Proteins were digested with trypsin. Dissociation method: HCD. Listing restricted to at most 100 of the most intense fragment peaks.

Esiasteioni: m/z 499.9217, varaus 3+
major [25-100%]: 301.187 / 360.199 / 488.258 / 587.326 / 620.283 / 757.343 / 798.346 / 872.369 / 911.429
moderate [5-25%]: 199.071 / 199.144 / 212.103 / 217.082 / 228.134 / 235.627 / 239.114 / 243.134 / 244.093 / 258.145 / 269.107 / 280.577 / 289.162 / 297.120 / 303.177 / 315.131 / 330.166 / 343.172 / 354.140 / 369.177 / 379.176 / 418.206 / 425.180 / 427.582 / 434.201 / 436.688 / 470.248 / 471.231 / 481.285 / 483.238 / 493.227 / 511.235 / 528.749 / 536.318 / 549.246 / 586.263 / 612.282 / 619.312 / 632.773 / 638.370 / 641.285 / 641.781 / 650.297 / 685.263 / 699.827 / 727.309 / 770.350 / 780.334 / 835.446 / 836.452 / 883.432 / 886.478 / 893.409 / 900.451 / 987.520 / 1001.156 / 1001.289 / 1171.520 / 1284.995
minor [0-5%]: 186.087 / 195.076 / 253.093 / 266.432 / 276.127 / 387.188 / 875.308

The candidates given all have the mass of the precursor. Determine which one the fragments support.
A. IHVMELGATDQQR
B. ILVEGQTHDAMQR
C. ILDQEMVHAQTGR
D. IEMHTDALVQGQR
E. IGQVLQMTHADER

Candidate D.

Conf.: confident
Ions assigned:
186.087: internal-QG
199.071: internal-TD-H2O
217.082: internal-TD
228.134: internal-VQ
239.114: internal-HT
243.134: b2
269.107: internal-MH
303.177: y2
343.172: y3-NH3
354.140: internal-HTD
360.199: y3
425.180: internal-HTDA
470.248: y4-H2O
471.231: y4-NH3
483.238: a4
488.258: y4
493.227: b4-H2O
511.235: b4
587.326: y5
612.282: b5
619.312: y11-H2O 2+
727.309: b6
770.350: a7
780.334: b7-H2O
798.346: b7
883.432: a8
886.478: y8
911.429: b8
987.520: y9